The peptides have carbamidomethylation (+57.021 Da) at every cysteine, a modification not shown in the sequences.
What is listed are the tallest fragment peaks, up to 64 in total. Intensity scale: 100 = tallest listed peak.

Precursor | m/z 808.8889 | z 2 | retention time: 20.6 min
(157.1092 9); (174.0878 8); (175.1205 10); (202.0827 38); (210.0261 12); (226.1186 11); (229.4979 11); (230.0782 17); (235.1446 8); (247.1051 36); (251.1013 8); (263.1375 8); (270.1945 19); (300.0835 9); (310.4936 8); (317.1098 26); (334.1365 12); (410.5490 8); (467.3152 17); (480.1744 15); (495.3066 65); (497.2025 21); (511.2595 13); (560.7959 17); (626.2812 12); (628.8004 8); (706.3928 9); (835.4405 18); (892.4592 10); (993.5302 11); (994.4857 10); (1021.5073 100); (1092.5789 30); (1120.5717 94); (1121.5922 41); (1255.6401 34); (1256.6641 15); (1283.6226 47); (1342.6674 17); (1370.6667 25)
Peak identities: 247.1051 y2 +NN | 334.1365 y3 +S | 497.2025 y4 +Y | 270.1945 b2 +RL | 495.3066 b4 +PQ | 706.3928 b6 +PN | 835.4405 b7 +E | 892.4592 b8 +G | 1021.5073 b9 +E | 511.2595 b9++ | 1120.5717 b10 +V | 560.7959 b10++ | 1283.6226 b11 +Y | 1370.6667 b12 +S | 230.0782 y2-NH3 | 317.1098 y3-NH3 | 480.1744 y4-NH3 | 1092.5789 a10 | 1255.6401 a11 | 174.0878 internal SN-CO | 202.0827 internal SN | 226.1186 internal PQ | 235.1446 internal VY-CO | 251.1013 internal YS | 263.1375 internal VY | 626.2812 internal PNEGEV
First choice: RLPQPNEGEVYSNN (near certain)
Monoisotopic mass: 1615.7590 Da
Mass error: +2.6 ppm
Explained intensity: 79%
Backbone bonds with an ion: 9 of 13
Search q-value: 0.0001
Stretches of unproven order: R1-L2, P3-Q4, P5-N6

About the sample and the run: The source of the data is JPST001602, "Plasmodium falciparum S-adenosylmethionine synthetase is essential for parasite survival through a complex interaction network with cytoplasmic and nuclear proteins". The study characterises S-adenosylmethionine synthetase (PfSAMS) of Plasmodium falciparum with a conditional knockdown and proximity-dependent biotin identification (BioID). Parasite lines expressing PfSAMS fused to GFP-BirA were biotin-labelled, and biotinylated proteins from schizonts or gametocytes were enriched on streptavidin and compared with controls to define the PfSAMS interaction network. Sample conditions: organism: Plasmodium falciparum; strain: NF54; extract: streptavidin pull-down of biotinylated proteins; method: nanoLC-MS/MS Orbitrap Exploris 480 DDA positive mode. Enzyme: trypsin. For these spectra the fragmentation method was HCD.